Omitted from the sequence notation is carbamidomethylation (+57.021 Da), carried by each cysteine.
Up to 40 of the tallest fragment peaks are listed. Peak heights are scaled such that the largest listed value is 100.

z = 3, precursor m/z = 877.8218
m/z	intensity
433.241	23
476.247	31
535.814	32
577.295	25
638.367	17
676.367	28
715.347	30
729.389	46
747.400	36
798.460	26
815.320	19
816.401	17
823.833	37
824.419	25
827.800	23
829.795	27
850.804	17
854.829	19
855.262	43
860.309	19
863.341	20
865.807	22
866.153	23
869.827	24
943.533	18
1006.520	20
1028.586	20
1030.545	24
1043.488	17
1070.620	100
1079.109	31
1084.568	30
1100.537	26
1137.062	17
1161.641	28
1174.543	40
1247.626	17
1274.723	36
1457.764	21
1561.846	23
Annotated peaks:
- y5, 476.247
- y6, 577.295
- y7, 676.367
- y8, 747.400
- y11, 1070.620
- y11^2+, 535.814
- b7, 798.460
- b10, 1161.641
- b11, 1274.723
- b14, 1561.846
- y8-H2O, 729.389
- b9-H2O, 1030.545
Candidates:
1. ILTEVELSYLISEAPIIAVTGTNGK (prob. 90%)
Molecular formula: C119H199N27O39; Intensity explained: 40%; Bond coverage: 8 of 24; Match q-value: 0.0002; Stretches of unproven order: I1-L7, S8-L10, S12-A14, P15-I17, G21-K25

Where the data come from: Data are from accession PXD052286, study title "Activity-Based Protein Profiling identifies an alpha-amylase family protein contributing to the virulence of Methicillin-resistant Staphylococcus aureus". The material is from Staphylococcus aureus. Recorded for this sample: strain: USA300 JE2; material: cells; medium: tryptic soy agar with 100 mM MgCl2; time: 24 h growth; extract: streptavidin enrichment of probe-labelled proteins. enzyme=trypsin. The measurements used LTQ Orbitrap as the mass spectrometer and CID for fragmentation.